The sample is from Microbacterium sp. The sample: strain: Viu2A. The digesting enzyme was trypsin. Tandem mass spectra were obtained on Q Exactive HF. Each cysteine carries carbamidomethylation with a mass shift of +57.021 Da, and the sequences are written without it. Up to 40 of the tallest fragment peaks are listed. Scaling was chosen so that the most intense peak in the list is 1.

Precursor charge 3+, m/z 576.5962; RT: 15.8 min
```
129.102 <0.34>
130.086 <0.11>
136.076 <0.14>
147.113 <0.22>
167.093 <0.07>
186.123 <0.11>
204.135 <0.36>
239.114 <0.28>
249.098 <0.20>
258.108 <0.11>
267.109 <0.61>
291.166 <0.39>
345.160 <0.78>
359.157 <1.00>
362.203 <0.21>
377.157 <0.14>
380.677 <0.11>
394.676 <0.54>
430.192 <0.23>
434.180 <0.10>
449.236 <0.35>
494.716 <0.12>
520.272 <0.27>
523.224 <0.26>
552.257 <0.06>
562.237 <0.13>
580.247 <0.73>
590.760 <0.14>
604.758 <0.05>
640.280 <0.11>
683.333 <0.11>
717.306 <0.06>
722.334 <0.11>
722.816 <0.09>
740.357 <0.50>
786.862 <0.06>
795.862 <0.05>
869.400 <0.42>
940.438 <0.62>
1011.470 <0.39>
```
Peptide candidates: {"HEQGAGHAAEGYASASGK": "99%"}
Monoisotopic mass: 1726.7659 Da | Observed mass: 1726.767 Da | Residues the ladder does not order: Q3-A5
Peak identities: 147.113 y1, 204.135 y2, 291.166 y3, 362.203 y4, 449.236 y5, 520.272 y6, 683.333 y7, 740.357 y8, 869.400 y9, 940.438 y10, 1011.470 y11, 795.862 y17++, 267.109 b2, 523.224 b5, 580.247 b6, 717.306 b7, 359.157 b7++, 394.676 b8++, 430.192 b9++, 494.716 b10++, 604.758 b12++, 640.280 b13++, 129.102 y1-H2O, 130.086 y1-NH3, 186.123 y2-H2O, 786.862 y17-H2O++, 249.098 b2-H2O, 377.157 b3-H2O, 434.180 b4-H2O, 562.237 b6-H2O, 239.114 a2, 552.257 a6, 258.108 int EQ, 136.076 immonium Y